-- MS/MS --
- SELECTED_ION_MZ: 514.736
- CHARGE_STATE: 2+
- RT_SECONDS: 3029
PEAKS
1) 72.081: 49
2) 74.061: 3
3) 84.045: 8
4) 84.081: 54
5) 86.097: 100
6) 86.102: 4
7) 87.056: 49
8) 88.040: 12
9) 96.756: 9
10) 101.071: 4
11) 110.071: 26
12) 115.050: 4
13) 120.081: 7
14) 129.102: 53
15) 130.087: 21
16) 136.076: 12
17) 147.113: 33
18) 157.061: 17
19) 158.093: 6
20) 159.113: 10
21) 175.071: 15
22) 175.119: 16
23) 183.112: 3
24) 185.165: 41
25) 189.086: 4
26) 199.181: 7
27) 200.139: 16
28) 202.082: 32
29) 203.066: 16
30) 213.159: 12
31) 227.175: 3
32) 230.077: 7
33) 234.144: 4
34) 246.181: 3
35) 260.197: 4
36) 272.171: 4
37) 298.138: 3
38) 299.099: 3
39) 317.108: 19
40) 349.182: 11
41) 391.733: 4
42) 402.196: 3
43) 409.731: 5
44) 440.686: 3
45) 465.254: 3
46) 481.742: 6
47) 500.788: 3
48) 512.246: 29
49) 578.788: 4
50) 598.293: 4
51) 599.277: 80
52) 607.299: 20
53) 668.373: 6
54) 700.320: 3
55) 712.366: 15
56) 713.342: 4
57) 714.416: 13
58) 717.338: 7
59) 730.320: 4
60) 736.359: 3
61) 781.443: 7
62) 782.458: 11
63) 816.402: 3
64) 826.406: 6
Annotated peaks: imm(L/I) 86.097, y5 599.277, imm(N) 87.056, y4 512.246, b3 317.108, b2 203.066, y1 175.119, a2 175.071, y6 712.366, imm(D) 88.040, imm(Y) 136.076, y3 349.182, y1-NH3 158.093, y7 826.406, b3-H2O 299.099
ID: SDNLSYSSR
Est. probability: 99%
PTMs: none
Explained intensity: 41%
Bond coverage: 6 of 8
From protein: Uncharacterized protein (TRIADDRAFT_31258, B3S8V4)
Observed mass: 1027.457 Da
Residues the ladder does not order: S1-D2

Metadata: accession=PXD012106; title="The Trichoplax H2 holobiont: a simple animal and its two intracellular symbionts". The sample was obtained from Trichoplax sp. H2. Sample conditions: material: whole animals. The peptides come from proteins digested with trypsin. Note that the data were acquired on Q Exactive with HCD fragmentation.